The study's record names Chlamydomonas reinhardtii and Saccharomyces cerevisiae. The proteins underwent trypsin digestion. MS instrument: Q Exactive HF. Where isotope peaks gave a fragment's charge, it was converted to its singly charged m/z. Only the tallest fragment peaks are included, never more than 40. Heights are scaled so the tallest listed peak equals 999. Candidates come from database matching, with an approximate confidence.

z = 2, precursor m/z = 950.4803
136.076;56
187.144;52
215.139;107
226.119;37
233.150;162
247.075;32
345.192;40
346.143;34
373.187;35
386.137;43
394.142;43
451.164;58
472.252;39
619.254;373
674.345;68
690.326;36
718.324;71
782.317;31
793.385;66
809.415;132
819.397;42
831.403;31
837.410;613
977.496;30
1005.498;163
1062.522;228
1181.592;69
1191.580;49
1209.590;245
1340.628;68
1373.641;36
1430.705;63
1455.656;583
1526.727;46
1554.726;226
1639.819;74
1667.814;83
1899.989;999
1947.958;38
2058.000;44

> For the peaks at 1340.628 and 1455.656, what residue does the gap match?
A difference of 115.028 is observed; it matches aspartate (D), residue mass 115.027.

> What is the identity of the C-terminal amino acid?
That is leucine or isoleucine (L/I).

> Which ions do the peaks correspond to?
| m/z | ion |
|---|---|
| 233.150 | y2 +TL |
| 472.252 | b4 |
| 674.345 | b6 +TT |
| 837.410 | b7 +Y |
| 1005.498 | b9 +PA |
| 1062.522 | b10 +G |
| 1209.590 | b11 +F |
| 1340.628 | b12 +M |
| 1455.656 | b13 +D |
| 1554.726 | b14 +V |
| 1667.814 | b15 +I |
| 215.139 | y2-H2O |
| 819.397 | b7-H2O |
| 1191.580 | b11-H2O |
| 809.415 | a7 |
| 1181.592 | a11 |
| 1526.727 | a14 |
| 1639.819 | a15 |
| 226.119 | int PAG |
| 247.075 | int MD |
| 346.143 | int MDV |
| 373.187 | int PAGF |
| 394.142 | int FMD |
| 451.164 | int GFMD |
| 619.254 | int PAGFMD |
| 136.076 | immonium Y |

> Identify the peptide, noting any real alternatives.
VRTDTTYPAGFMDVITL
Confidence: high, 99%

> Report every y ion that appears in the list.
y2.